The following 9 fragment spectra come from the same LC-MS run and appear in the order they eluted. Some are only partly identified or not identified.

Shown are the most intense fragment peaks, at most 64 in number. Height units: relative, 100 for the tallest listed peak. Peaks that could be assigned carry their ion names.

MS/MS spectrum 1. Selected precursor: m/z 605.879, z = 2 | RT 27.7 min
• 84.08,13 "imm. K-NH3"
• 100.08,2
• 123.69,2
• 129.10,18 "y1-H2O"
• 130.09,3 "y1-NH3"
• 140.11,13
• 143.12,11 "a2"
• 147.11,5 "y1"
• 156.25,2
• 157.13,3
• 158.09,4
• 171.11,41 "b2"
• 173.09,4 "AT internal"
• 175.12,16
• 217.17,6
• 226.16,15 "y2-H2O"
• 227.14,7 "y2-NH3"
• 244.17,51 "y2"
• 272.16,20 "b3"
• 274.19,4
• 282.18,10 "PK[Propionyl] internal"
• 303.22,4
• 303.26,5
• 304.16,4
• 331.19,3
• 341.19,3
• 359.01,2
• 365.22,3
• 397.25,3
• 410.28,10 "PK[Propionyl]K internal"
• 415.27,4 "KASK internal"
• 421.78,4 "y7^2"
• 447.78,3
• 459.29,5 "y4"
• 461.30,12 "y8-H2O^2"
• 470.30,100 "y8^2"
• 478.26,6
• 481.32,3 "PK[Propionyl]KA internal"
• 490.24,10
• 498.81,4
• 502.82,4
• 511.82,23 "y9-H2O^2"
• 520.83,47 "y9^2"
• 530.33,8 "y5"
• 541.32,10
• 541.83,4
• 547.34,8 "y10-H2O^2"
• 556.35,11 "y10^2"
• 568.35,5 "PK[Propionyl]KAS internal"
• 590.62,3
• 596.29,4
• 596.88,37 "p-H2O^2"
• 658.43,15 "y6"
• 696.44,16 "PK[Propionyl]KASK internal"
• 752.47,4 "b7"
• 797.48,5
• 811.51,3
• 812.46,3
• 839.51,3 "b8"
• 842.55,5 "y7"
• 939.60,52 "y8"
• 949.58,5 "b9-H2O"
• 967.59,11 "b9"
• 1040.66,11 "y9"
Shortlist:
#1 VATPK[Propionyl]KASKPK (probable)
PTMs: propionylation on K5; Formula: C55H99N15O15; From protein: Histone H1.0 (H1-0, P07305); Location: 117-127

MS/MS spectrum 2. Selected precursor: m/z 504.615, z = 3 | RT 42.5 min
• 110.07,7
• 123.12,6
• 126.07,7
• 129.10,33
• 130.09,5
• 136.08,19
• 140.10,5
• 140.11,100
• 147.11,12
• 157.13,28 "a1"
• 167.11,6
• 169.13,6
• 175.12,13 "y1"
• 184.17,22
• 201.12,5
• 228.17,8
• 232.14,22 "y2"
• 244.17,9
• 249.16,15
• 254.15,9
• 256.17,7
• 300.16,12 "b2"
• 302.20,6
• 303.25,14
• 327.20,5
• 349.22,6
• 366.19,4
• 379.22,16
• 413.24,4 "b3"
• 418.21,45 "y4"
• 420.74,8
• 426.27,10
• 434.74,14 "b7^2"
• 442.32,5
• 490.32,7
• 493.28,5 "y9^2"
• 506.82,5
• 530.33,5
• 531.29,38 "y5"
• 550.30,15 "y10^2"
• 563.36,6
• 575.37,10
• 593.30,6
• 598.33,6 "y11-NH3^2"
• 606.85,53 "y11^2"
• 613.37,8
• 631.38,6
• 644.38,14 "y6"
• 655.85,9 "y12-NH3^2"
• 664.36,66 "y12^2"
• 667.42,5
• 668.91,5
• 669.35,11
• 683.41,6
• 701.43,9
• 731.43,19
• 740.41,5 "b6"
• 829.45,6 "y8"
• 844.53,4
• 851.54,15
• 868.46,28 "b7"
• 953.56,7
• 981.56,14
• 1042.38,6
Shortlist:
#1 K[Propionyl]DLNRGQIIGEGR (probable)
#2 [Propionyl]-KDLNRGQIIGEGR (unlikely)
PTMs: propionylation on K1; Formula: C63H110N22O21; From protein: Small ribosomal subunit protein uS5m (MRPS5, P82675); Location: 124-136

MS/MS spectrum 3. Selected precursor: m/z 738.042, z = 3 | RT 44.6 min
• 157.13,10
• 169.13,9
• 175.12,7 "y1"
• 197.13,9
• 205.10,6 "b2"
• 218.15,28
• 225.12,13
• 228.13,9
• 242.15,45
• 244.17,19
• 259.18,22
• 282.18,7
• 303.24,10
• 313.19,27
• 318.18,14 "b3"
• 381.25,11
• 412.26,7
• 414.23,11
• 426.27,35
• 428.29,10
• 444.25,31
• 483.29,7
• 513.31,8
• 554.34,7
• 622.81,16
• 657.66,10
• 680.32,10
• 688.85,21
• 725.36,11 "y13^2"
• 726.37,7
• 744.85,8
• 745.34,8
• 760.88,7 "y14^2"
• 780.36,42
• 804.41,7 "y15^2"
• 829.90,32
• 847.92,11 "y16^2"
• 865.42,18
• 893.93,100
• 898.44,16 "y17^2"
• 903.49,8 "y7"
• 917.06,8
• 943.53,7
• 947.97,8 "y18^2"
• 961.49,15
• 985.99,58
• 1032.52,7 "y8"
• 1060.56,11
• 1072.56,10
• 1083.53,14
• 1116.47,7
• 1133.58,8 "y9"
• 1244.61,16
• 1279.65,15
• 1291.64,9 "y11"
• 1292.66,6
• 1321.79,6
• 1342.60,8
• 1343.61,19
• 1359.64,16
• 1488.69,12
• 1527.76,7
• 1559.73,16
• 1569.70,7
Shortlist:
#1 FGIVTSSAGTGTTEDTEAK[Propionyl]KR (unlikely)
#2 FGIVTSSAGTGTTEDTEAKK[Propionyl]R (unlikely)

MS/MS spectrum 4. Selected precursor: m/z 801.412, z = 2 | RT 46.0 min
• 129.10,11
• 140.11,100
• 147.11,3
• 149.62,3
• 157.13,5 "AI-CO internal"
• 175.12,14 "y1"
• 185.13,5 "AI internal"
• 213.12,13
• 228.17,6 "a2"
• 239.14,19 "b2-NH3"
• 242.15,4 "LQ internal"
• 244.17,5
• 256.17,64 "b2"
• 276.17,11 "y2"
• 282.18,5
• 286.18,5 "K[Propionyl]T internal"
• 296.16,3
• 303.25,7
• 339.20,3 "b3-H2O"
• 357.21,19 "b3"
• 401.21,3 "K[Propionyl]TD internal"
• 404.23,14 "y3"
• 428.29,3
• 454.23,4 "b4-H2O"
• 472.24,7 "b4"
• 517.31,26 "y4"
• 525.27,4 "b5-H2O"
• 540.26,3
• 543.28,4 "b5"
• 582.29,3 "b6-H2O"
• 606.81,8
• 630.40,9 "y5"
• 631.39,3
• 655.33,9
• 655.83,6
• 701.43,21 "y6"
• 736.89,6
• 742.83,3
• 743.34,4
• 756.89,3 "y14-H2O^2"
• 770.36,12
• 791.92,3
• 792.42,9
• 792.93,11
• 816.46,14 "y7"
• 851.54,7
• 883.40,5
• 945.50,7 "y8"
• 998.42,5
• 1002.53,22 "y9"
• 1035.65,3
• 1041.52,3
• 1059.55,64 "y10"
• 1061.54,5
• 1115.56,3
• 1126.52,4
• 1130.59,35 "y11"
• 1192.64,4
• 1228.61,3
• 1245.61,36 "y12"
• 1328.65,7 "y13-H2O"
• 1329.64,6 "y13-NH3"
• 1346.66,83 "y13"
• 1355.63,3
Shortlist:
#1 AK[Propionyl]TDAGGEDAILQTR (probable)
PTMs: propionylation on K2; Formula: C66H112N20O26; From protein: Ubiquitin-like-conjugating enzyme ATG3 (ATG3, Q9NT62); Location: 184-198

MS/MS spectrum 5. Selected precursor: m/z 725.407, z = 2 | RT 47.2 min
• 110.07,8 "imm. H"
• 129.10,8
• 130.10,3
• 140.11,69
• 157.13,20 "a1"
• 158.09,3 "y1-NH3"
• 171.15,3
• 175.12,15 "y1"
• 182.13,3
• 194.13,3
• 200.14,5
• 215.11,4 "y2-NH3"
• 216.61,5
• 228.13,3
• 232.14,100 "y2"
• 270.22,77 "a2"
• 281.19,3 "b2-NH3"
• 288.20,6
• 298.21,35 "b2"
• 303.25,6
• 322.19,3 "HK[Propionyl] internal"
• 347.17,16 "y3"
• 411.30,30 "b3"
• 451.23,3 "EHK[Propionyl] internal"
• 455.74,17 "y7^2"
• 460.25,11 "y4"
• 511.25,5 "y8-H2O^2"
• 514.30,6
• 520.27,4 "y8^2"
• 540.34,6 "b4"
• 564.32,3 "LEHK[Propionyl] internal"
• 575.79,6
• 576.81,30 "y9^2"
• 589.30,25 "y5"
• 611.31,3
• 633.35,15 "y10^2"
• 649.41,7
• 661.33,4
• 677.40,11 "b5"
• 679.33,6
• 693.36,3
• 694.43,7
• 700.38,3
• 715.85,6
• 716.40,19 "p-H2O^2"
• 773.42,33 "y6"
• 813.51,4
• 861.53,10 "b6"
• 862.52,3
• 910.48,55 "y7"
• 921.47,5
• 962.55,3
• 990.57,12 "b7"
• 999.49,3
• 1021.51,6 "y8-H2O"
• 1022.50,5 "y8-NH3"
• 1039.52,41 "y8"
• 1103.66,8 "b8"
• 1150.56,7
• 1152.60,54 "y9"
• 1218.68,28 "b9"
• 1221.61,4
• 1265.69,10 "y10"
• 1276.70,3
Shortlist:
#1 K[Propionyl]LLEHK[Propionyl]EIDGR (probable)
PTMs: propionylation on K1 and propionylation on K6; Formula: C64H108N18O20; From protein: 26S proteasome regulatory subunit 10B (PSMC6, P62333); Location: 15-25

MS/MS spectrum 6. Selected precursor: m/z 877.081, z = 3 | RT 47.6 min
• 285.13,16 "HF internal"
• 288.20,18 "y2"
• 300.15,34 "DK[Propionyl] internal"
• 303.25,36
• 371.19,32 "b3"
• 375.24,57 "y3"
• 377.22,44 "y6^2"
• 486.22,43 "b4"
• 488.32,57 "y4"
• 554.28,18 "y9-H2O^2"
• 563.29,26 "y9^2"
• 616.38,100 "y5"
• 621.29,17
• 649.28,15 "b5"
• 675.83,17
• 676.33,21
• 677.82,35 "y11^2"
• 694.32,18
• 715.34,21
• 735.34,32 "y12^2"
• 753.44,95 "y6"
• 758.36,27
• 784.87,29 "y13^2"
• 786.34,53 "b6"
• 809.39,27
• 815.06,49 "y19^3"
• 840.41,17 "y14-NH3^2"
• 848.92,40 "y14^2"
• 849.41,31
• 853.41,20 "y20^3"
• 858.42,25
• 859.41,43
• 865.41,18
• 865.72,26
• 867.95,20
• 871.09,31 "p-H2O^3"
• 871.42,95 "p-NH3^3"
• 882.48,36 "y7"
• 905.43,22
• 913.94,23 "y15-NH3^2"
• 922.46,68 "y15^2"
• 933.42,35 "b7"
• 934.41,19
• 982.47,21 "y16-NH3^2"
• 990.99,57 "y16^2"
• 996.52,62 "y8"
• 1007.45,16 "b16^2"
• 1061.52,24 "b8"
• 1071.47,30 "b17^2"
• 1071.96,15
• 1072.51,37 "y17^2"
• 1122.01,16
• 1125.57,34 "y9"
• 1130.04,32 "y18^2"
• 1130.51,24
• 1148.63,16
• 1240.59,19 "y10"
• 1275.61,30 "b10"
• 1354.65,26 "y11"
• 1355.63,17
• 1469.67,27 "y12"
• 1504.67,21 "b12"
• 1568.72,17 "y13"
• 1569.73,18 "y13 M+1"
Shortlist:
#1 ADK[Propionyl]DYHFKVDNDENEHQLSLR (probable)
PTMs: propionylation on K3; Formula: C113H169N33O40; From protein: Nucleophosmin (NPM1, P06748); Location: 25-45

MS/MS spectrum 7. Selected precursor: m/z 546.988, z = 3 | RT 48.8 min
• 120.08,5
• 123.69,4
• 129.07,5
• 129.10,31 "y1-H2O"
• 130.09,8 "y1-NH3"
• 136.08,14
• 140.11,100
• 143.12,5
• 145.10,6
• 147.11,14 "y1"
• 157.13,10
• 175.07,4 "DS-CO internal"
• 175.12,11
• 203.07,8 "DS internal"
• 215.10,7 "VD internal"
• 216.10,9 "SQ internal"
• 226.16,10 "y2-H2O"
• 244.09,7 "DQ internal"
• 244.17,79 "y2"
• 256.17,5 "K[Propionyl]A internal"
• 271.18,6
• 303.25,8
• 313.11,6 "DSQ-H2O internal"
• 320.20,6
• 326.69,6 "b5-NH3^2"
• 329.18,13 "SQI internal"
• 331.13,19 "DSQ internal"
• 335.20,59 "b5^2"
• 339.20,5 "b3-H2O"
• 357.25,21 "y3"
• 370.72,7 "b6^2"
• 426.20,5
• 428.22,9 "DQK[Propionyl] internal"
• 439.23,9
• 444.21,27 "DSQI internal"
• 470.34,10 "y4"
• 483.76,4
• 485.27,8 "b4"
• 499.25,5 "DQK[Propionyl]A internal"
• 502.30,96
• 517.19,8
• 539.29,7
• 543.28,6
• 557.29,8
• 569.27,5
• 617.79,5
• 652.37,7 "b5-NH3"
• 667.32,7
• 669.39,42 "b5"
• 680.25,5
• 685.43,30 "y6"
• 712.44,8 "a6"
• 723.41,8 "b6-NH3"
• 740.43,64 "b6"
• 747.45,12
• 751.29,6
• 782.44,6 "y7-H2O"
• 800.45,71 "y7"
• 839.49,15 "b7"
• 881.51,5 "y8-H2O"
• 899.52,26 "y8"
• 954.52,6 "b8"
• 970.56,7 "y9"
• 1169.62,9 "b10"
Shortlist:
#1 KIDQK[Propionyl]AVDSQILPK (probable)
PTMs: propionylation on K5; Formula: C73H127N19O23; From protein: Large ribosomal subunit protein eL6 (RPL6, Q02878); Location: 247-260

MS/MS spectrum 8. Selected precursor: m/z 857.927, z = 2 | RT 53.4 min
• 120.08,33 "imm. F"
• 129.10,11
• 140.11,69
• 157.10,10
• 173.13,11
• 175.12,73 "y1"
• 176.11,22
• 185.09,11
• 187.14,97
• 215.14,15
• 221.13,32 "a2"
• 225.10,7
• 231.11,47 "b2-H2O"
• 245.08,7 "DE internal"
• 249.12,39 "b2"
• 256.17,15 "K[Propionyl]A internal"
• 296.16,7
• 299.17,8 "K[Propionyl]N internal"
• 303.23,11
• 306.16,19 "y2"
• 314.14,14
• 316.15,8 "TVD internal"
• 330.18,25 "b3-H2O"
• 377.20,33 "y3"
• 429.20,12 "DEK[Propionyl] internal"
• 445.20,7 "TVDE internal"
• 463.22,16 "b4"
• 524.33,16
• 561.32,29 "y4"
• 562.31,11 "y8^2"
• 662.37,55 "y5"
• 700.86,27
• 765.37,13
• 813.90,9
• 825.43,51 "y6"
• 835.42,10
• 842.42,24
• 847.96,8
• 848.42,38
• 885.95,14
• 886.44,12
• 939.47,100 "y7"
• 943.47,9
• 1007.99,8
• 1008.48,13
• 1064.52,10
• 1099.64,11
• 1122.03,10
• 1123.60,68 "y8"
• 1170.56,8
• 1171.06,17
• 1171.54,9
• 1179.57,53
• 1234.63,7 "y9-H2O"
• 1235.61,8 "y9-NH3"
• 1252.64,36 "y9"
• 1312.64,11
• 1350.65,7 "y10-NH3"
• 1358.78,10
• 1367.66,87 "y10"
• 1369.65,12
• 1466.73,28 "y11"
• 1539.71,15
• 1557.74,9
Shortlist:
#1 FTVDEK[Propionyl]NYTK[Propionyl]AMR (probable)
PTMs: propionylation on K6 and propionylation on K10; Formula: C76H119N19O24S; From protein: Acireductone dioxygenase (ADI1, Q9BV57); Location: 135-147

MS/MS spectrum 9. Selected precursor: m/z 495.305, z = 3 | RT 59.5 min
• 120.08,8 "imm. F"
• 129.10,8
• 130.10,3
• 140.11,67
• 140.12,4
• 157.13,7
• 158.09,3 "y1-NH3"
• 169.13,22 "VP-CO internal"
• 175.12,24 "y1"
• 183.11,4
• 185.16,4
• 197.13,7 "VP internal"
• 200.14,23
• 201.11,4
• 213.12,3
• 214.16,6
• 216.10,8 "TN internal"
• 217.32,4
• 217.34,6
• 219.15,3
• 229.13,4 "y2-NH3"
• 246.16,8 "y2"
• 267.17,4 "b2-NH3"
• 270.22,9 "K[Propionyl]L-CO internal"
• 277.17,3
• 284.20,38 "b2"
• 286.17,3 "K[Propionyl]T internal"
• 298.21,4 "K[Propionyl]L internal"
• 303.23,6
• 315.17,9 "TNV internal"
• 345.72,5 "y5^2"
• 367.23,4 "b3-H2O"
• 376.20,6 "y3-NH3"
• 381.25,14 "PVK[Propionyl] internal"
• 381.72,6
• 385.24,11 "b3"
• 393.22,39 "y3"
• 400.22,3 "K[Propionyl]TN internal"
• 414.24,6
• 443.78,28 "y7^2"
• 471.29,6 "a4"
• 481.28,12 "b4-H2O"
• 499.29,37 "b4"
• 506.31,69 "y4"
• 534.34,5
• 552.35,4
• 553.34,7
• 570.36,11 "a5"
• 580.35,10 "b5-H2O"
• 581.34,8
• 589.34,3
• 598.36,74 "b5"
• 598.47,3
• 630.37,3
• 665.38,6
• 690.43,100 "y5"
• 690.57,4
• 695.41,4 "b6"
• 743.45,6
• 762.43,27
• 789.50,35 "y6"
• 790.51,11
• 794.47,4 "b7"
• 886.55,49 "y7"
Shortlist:
#1 VK[Propionyl]TNVPVK[Propionyl]LFAR (probable)
PTMs: propionylation on K2 and propionylation on K8; Formula: C70H118N18O17; From protein: RNA-binding protein Raly (RALY, Q9UKM9); Location: 158-169

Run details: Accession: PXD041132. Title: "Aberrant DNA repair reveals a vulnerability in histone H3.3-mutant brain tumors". This sample is of Homo sapiens origin. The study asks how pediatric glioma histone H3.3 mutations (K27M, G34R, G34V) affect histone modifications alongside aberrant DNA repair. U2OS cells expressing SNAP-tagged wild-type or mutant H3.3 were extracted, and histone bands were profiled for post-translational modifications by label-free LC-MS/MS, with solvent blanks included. Recorded for this sample: strain: U2OS; material: cells (histone gel bands from total extract). Digestion enzyme: trypsin. Which instrument and fragmentation? Q Exactive HF and HCD.